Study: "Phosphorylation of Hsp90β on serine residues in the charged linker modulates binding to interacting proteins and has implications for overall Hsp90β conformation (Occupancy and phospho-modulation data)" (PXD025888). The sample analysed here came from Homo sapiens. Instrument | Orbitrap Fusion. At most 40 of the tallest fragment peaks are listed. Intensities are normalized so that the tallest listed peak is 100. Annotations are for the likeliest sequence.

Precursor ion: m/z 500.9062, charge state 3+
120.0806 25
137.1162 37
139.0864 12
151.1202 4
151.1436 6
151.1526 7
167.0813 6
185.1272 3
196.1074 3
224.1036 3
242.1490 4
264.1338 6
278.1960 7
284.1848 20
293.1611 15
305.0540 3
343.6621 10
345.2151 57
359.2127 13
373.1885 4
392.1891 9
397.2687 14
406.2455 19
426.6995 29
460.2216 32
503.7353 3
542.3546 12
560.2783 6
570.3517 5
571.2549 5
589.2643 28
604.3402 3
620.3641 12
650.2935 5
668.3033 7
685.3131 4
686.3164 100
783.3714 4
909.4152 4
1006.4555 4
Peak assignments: 185.13: y1 | 242.15: y2 | 373.19: y3 | 460.22: y4 | 589.26: y5 | 686.32: y6 | 343.66: y6++ | 783.37: y7 | 392.19: y7++ | 284.18: b2 | 397.27: b3 | 571.25: y5-H2O | 668.30: y6-H2O | 426.70: y8-H3PO4++ | 909.42: y9-H3PO4 | 503.74: y10-H3PO4++ | 560.28: y11-H3PO4++ | 620.36: b6-H3PO4 | 359.21: b7-H3PO4++ | 120.08: F immonium
Proposed sequence: FK(+8.01)IPGS(+79.97)PPESMGR(+10.01) 99%
Modified residues: a heavy SILAC label on K2, phosphorylation on S6 and a heavy SILAC label on R13
Molecular formula: C50[13C]12H100N11[15N]6O21PS
Monoisotopic mass: 1499.6963 Da
Precursor error: +0.3 ppm
Bonds covered: 9 of 12
Species: Homo sapiens
Residues the ladder does not order: F1-K2, P4-S6